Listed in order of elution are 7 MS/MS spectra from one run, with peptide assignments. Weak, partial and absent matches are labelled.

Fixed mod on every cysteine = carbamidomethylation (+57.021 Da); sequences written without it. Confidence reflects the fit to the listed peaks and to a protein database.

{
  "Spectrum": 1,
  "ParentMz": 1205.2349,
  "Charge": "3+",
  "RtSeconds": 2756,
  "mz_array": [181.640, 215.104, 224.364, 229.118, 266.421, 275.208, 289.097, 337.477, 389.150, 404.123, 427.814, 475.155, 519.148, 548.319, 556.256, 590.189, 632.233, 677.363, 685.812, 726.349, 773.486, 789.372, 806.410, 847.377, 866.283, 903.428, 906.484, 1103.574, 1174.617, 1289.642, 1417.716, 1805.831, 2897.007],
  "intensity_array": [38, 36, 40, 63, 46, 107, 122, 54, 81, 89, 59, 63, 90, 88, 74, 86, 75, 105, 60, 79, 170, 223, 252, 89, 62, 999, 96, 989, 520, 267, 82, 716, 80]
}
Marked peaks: no assignments
Interpretation: unidentified

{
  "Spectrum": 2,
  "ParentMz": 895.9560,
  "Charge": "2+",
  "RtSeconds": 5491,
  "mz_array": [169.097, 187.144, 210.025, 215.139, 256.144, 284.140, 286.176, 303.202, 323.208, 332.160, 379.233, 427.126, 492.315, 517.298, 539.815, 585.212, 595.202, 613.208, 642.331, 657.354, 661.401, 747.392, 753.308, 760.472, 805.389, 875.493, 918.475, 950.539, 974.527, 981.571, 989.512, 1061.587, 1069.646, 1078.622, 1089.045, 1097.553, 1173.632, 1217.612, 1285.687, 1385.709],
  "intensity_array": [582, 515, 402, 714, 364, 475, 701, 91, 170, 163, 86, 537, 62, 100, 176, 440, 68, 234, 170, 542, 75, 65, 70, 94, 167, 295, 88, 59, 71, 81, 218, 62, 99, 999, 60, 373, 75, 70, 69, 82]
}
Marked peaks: no assignments
Interpretation: not identified

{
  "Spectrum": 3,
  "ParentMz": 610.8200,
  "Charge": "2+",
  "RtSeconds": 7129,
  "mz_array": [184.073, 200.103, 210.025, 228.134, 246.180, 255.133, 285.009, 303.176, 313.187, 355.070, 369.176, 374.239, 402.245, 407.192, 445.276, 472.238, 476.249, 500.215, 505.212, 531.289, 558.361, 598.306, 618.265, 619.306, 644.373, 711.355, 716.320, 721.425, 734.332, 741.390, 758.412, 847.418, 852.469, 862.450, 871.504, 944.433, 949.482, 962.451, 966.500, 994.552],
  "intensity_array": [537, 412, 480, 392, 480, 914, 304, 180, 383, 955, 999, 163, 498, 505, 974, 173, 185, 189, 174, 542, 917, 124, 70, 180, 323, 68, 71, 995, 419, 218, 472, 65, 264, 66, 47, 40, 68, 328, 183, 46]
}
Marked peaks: no assignments
Interpretation: no confident match

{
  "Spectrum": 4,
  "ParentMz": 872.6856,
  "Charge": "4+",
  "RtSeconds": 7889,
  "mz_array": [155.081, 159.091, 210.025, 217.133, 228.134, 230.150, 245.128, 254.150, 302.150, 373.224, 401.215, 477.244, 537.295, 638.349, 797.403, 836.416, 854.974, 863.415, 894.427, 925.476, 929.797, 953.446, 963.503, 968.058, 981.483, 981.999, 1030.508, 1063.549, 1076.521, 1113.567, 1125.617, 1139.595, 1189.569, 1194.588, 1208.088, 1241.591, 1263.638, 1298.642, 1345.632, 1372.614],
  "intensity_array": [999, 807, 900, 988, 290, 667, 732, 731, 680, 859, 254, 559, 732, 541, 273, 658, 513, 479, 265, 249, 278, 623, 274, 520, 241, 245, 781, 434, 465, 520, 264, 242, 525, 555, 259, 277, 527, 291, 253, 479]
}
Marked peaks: y4 = 537.295; y5 +T = 638.349; y16++ = 981.999; y19++ +YFD = 1194.588; y21++ +AH = 1298.642; y26++++ = 797.403; b2 +FP = 245.128; b3 +G = 302.150; b4 +V = 401.215; b9 = 963.503; b11 +HY = 1263.638; y2-H2O = 228.134; y17-H2O++ = 1030.508; a2 = 217.133; a4 = 373.224; internal PGV = 254.150; imm. W = 159.091
Interpretation: FPGVYTQVAHYFDWIRTHTGWSTVTKYNL (good)
Mods: none
Molecular formula: C166H231N41O43
Precursor error: -0.5 ppm
Bond coverage: 10 of 28
Species: Salmo salar

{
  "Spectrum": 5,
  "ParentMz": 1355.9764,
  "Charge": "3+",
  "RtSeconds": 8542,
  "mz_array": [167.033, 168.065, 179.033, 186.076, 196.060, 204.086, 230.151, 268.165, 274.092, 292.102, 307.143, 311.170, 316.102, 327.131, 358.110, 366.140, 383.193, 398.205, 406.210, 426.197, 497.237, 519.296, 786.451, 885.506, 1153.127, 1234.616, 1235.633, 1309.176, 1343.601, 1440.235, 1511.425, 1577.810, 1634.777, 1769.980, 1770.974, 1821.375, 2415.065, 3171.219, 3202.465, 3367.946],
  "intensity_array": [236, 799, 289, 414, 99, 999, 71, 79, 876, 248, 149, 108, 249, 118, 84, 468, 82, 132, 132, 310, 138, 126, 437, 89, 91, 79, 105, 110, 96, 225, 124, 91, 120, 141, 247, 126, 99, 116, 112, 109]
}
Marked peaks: no assignments
Interpretation: unidentified

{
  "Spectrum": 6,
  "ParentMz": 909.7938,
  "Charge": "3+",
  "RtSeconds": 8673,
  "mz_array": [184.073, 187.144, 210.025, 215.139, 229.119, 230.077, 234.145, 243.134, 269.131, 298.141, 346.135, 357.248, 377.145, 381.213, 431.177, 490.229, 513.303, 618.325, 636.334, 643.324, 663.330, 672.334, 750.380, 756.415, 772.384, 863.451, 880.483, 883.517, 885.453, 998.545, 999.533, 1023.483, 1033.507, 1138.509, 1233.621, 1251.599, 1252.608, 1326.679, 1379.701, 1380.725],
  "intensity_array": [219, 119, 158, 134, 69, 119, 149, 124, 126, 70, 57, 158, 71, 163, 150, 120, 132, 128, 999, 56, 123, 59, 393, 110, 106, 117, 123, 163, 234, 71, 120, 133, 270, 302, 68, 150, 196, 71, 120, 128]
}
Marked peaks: no assignments
Interpretation: no reliable match

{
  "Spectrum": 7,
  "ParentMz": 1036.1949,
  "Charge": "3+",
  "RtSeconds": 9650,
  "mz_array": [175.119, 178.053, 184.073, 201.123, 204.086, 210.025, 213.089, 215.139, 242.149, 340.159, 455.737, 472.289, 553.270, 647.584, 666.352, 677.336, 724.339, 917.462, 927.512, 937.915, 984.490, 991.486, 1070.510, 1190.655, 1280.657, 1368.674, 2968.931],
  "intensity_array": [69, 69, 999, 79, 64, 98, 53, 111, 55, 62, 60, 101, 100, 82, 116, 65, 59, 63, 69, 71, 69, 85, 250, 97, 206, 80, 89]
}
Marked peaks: no assignments
Interpretation: no confident match

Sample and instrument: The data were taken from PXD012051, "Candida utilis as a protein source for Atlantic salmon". The material is from Salmo salar. The sample: material: blood plasma. Digestion of the proteins employed trypsin. The mass spectrometer was Q Exactive.